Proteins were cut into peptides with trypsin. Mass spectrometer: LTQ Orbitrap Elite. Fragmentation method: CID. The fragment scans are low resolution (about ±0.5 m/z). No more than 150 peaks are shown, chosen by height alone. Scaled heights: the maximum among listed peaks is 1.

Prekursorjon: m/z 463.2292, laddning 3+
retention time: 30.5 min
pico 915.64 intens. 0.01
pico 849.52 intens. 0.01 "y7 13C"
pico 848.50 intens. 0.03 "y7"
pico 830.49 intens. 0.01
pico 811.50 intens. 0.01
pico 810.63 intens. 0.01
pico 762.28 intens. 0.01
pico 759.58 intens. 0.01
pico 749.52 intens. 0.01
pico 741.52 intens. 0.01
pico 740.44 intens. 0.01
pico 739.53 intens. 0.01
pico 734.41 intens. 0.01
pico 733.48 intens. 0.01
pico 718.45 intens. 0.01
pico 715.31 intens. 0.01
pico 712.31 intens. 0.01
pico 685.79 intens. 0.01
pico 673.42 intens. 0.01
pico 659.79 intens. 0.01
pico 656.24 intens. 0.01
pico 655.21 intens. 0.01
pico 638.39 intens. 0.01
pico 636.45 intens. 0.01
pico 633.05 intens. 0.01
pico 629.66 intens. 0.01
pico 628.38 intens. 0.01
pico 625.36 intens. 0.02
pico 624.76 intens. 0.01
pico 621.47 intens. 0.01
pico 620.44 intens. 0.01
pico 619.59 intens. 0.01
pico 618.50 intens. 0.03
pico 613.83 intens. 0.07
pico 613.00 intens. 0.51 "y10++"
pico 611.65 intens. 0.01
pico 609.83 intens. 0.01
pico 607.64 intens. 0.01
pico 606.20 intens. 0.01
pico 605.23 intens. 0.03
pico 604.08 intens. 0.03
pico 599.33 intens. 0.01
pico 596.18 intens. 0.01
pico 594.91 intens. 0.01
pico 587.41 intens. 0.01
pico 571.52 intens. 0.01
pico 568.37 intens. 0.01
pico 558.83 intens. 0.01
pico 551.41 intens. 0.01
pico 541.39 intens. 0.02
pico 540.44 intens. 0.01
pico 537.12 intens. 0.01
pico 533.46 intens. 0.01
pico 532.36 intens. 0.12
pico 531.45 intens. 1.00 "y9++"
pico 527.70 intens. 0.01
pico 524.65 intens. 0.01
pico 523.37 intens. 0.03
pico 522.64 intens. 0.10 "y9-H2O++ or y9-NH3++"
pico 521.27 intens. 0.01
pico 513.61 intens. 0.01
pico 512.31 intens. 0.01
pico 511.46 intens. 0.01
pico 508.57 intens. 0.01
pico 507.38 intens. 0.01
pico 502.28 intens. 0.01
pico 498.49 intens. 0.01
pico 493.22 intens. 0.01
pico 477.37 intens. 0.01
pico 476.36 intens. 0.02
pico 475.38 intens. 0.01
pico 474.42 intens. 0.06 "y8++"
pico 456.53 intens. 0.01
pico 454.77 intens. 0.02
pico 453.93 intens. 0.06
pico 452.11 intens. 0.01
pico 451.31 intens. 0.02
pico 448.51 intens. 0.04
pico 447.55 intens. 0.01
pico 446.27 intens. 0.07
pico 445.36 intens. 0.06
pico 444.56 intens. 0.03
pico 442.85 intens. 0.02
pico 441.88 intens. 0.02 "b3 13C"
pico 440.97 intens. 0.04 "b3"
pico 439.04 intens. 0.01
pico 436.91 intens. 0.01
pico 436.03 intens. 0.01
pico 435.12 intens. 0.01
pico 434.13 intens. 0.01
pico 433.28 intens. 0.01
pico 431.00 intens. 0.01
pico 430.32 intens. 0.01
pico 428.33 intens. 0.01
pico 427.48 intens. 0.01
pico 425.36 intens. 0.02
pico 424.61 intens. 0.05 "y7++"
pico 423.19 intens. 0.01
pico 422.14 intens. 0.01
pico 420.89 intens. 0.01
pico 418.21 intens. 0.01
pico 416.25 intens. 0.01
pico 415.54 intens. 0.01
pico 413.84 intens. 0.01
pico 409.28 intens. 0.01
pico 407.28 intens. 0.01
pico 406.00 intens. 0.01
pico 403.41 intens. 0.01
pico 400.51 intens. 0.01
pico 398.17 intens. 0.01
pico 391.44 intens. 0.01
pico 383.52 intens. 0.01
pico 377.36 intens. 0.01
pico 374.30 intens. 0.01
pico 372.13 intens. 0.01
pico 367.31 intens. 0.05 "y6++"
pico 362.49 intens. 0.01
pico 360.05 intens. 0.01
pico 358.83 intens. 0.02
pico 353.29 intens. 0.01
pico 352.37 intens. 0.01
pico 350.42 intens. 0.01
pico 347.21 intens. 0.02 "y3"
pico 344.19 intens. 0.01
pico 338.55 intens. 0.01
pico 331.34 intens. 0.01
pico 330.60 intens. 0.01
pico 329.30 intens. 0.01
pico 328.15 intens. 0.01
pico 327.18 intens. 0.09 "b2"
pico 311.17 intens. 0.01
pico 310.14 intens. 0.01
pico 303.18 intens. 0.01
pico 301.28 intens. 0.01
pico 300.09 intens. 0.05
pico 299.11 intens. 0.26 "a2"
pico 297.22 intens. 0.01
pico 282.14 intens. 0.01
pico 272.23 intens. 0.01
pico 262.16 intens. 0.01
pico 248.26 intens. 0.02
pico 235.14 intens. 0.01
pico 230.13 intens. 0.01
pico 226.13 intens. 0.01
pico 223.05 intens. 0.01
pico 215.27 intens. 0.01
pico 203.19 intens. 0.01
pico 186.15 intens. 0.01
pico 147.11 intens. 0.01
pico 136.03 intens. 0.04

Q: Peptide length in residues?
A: 11 residues in total.

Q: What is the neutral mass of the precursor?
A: 1386.666 Da. Working: subtract the proton mass 1.00728 from the m/z, then multiply by 3.

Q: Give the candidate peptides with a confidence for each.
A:
  YYNVDKEEVTK (prob. 99%)

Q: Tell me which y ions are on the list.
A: y3, y6, y7, y8, y9 and y10.

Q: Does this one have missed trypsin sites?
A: The missed-cleavage count is 1, with no cut after K6.